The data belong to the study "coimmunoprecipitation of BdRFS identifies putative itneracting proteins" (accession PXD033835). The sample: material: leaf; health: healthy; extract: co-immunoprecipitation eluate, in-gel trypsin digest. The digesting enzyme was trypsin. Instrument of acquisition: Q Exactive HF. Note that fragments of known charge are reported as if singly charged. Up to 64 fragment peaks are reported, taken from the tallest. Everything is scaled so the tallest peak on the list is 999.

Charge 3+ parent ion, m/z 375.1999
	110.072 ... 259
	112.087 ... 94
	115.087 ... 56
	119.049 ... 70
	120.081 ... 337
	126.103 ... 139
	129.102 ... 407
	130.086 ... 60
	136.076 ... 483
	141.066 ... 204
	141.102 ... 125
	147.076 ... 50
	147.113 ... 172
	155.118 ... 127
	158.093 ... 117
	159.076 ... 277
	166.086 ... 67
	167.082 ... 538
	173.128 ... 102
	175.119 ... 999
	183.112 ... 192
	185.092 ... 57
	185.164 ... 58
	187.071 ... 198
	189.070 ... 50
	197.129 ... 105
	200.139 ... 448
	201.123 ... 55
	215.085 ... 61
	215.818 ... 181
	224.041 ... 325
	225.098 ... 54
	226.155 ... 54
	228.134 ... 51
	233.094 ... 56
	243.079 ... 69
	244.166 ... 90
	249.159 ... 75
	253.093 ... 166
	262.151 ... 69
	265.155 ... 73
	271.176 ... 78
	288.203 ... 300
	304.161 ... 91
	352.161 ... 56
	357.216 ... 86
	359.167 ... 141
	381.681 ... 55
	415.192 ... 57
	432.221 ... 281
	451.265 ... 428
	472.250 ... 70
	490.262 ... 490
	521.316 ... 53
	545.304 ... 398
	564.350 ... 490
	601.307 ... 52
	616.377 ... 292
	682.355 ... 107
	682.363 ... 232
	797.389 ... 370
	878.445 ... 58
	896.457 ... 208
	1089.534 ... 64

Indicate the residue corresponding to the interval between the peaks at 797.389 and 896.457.
Between the peaks lies a gap of 99.068, matching valine (V), for which the residue mass is 99.068.

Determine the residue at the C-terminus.
R, arginine.

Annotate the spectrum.
175.119 (y1 +R); 304.161 (y2 +E); 432.221 (y3 +Q); 545.304 (y4 +L); 682.363 (y5 +H); 797.389 (y6 +D); 896.457 (y7 +V); 228.134 (b2 +NL); 158.093 (y1-NH3); 415.192 (y3-NH3); 878.445 (y7-H2O); 200.139 (a2); 352.161 (internal VDH); 110.072 (immonium H); 112.087 (immonium R-NH3)

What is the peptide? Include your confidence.
NLVDHLQER
Conf.: near certain

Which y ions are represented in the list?
y1, y2, y3, y4, y5, y6 and y7.

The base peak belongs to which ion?
m/z 175.119 is labelled y1, which refers to the last residue (R), charge 1+.